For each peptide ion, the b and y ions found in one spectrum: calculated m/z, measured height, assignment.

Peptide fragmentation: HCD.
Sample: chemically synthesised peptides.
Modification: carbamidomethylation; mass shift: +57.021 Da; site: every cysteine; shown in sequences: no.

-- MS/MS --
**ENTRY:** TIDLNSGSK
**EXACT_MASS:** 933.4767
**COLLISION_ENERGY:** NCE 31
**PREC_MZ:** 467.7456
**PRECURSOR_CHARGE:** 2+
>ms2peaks
147.113|3.1 y1
215.139|15.3 b2
234.145|2.1 y2
291.166|3.9 y3
303.166|0.3 y6(2+)
330.166|5.1 b3
378.198|7.5 y4
417.222|2.0 y8(2+)
492.241|9.0 y5
605.325|11.7 y6
720.352|100.0 y7
833.436|4.0 y8

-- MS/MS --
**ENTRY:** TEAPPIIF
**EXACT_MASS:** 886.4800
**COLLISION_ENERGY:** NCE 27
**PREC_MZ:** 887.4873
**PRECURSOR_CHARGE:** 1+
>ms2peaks
231.098|1.3 b2
279.170|1.0 y2
302.135|3.2 b3
399.187|4.4 b4
489.307|4.5 y4
496.240|2.7 b5
586.360|100.0 y5
609.324|13.8 b6
657.397|7.3 y6
722.408|16.8 b7

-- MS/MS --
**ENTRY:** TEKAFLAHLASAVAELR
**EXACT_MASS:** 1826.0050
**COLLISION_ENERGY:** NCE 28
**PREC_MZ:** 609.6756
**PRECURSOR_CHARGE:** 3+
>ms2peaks
175.119|6.7 y1
231.098|22.5 b2
288.203|9.2 y2
359.193|5.2 b3
417.246|3.7 y3
430.230|10.4 b4
449.743|83.0 b8(2+)
488.283|24.0 y4
506.285|46.4 b9(2+)
533.804|18.5 y10(2+)
541.803|35.7 b10(2+)
569.322|9.4 y11(2+)
577.298|1.8 b5
585.319|9.7 b11(2+)
587.351|26.5 y5
620.838|9.5 b12(2+)
625.864|10.4 y12(2+)
658.388|21.0 y6
670.372|9.2 b13(2+)
690.382|4.1 b6
699.399|26.9 y13(2+)
705.891|5.0 b14(2+)
734.917|65.3 y14(2+)
745.420|67.7 y7
761.419|28.9 b7
770.412|5.5 b15(2+)
798.965|65.8 y15(2+)
816.457|100.0 y8
863.486|1.5 y16(2+)
898.478|11.2 b8
929.541|39.0 y9
1066.600|5.1 y10
1137.637|1.8 y11